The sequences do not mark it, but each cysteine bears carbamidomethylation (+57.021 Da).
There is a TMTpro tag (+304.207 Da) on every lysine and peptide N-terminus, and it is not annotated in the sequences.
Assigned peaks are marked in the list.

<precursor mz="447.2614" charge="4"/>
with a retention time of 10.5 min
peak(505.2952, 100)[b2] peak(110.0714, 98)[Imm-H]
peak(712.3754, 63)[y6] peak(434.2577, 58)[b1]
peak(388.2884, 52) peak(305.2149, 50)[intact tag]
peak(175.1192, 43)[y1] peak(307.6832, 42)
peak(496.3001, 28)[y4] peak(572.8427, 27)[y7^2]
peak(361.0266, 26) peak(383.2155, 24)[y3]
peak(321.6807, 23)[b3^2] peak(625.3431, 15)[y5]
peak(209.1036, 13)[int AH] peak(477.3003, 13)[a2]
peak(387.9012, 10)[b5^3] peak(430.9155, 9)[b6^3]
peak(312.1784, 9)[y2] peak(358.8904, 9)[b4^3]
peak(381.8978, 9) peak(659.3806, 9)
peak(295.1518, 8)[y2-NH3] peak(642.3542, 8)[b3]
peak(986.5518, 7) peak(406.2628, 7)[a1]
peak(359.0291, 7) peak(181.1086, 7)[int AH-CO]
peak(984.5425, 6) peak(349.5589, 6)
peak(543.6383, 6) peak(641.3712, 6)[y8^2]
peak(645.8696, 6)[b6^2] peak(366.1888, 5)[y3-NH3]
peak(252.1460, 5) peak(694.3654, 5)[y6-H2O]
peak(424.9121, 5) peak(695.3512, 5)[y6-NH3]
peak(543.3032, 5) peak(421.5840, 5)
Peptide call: EAHKSEIAHR
Estimated confidence: confident
Molecular formula: C65[13C]14H130N20[15N]4O22 | Error: +1.2 ppm | Share of listed intensity explained: 77% | Bond coverage: 9 of 9 | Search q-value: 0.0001 | Protein match: Albumin (Alb, P07724) | Location: 25-34 | Precursor neutral mass: 1785.016 Da

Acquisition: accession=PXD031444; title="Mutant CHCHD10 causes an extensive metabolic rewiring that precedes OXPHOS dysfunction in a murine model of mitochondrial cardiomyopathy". The sample material stems from Mus musculus. Sample conditions: material: heart. Proteolysis was carried out with trypsin. Data were collected with HCD fragmentation on Orbitrap Fusion Lumos.